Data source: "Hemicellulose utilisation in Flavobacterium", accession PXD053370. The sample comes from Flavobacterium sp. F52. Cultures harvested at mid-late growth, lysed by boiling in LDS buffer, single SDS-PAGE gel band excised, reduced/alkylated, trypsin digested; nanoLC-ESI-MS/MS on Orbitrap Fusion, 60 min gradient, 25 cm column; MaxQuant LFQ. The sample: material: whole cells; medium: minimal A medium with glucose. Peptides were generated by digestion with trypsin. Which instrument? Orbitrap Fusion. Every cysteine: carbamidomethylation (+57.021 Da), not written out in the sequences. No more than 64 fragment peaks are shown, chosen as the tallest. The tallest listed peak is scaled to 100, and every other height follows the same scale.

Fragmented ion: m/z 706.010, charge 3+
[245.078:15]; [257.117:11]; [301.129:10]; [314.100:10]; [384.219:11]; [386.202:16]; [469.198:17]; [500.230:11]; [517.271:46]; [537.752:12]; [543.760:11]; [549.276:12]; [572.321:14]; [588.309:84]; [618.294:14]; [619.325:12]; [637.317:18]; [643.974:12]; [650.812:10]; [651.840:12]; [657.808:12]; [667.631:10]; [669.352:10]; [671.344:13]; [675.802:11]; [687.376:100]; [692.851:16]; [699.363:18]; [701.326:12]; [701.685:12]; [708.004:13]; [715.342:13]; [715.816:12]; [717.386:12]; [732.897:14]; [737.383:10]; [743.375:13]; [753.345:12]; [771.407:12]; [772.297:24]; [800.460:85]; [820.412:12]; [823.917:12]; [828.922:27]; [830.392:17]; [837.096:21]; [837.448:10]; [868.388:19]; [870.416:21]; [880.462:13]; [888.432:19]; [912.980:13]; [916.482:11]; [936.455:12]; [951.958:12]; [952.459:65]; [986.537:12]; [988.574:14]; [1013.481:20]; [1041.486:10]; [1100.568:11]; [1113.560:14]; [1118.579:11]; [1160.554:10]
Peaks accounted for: y4 (517.271) | y5 +A (588.309) | y6 +V (687.376) | y7 +I (800.460) | y8 +W (986.537) | y14²⁺ (828.922) | b2 +DE (245.078) | y14-NH3²⁺ (820.412) | b3-H2O (314.100)
Possible peptides:
#1 DESQPNTLNMWIVADNLR	90%
PTMs: none
Molecular formula: C90H142N26O31S
Theoretical neutral mass: 2115.0055 Da
Explained intensity: 33%
Bond coverage: 7 of 17
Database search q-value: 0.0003
Protein: Aspartate-semialdehyde dehydrogenase (asd, A0A444W2M9)
Order taken from the database: D1-E2, S3-Q4, P5-M10, D15-R18